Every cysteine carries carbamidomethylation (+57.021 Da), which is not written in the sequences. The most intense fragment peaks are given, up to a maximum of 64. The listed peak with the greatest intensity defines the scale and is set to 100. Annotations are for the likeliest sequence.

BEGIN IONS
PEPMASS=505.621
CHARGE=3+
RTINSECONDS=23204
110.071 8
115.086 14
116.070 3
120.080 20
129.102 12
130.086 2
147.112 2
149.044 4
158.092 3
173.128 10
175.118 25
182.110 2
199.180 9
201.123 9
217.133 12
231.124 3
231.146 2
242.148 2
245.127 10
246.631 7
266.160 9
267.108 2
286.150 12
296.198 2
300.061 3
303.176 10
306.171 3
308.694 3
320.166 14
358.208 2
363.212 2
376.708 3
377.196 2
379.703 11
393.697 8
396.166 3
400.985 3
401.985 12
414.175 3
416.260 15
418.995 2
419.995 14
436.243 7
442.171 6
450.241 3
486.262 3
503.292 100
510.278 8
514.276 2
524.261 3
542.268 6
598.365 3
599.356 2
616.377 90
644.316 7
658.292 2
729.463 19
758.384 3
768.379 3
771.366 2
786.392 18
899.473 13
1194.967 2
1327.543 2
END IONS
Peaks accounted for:
m/z 110.071: immonium H
m/z 120.080: immonium F
m/z 158.092: y1-NH3
m/z 173.128: int IS-CO
m/z 175.118: y1
m/z 201.123: int IS
m/z 217.133: int FP-CO
m/z 242.148: int LQ
m/z 245.127: int FP
m/z 266.160: b2
m/z 267.108: int HE
m/z 286.150: y2-NH3
m/z 303.176: y2
m/z 308.694: y5++
m/z 320.166: b5++
m/z 358.208: int PFI
m/z 377.196: b3-H2O
m/z 393.697: b6++
m/z 396.166: int HEF-H2O
m/z 414.175: int HEF
m/z 416.260: y3
m/z 450.241: b7++
m/z 486.262: y4-NH3
m/z 503.292: y4
m/z 514.276: a4
m/z 524.261: b4-H2O
m/z 542.268: b4
m/z 598.365: y5-H2O
m/z 599.356: y5-NH3
m/z 616.377: y5
m/z 729.463: y6
m/z 768.379: b6-H2O
m/z 786.392: b6
m/z 899.473: b7
Peptide candidates:
1) KHEFPFIISLQR: very high
Modified residues: none | Explained intensity: 74% | Cleavages seen: 9 of 11 | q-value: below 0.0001 | Neutral mass: 1513.841 Da | Residues whose order the peaks leave open: K1-H2, E3-F4

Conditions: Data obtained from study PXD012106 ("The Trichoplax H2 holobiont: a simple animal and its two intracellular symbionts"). The sample derives from Trichoplax sp. H2. The sample: material: whole animals. Digestion: trypsin. Setup: Q Exactive, HCD.